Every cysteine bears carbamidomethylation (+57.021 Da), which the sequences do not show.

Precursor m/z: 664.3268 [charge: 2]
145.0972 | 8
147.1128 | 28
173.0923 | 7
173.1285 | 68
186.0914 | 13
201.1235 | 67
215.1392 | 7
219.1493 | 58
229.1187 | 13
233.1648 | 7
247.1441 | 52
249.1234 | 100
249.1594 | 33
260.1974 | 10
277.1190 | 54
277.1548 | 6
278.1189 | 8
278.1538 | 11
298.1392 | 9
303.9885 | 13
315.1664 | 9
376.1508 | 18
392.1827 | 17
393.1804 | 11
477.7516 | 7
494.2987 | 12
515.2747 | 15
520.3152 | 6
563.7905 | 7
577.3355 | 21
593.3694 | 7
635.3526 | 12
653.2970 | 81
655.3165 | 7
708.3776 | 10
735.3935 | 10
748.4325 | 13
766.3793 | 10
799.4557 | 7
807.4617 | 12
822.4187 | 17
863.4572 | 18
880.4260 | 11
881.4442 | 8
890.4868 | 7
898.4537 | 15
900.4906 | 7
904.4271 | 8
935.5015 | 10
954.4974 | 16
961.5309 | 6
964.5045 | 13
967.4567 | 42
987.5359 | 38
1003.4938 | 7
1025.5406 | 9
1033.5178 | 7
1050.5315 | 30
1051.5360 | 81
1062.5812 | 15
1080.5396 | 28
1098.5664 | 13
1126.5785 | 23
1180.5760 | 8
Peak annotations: y1 +K 147.11; y2 +I 260.20; y4 +M[Oxidation]L 520.32; y5 +D 635.35; y6 +L 748.43; y7 +D 863.46; y8 +T 964.50; y9 +S 1051.54; y10 +E 1180.58; b2 +FE 277.12; y7-CH4SO 799.46; y9-CH4SO 987.54; y9-H2O 1033.52; a2 249.12; prec-H2O++ 655.32
Possible sequences:
* FESTDLDM[Oxidation]LIK: 0.99
Mods: oxidation on M8; Elemental formula: C58H94N12O21S; Matched intensity: 31%; Bond coverage: 9 of 10; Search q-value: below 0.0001; Source protein: Nucleobindin 2 (NUCB2, F6Q8A8)
Looks chimeric with: TVTAM[Oxidation]DVVYALK, charge 2, m/z 663.85; its peaks: b2 201.12; y4 494.30; y5 593.37; y7 807.46; y8 954.50; y9 1025.54; y10 1126.58

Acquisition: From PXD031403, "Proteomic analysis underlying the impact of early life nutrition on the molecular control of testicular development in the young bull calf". Organism: Bos taurus. Recorded for this sample: material: testes parenchyma. The proteins had been digested by trypsin. Acquired on Q Exactive with HCD.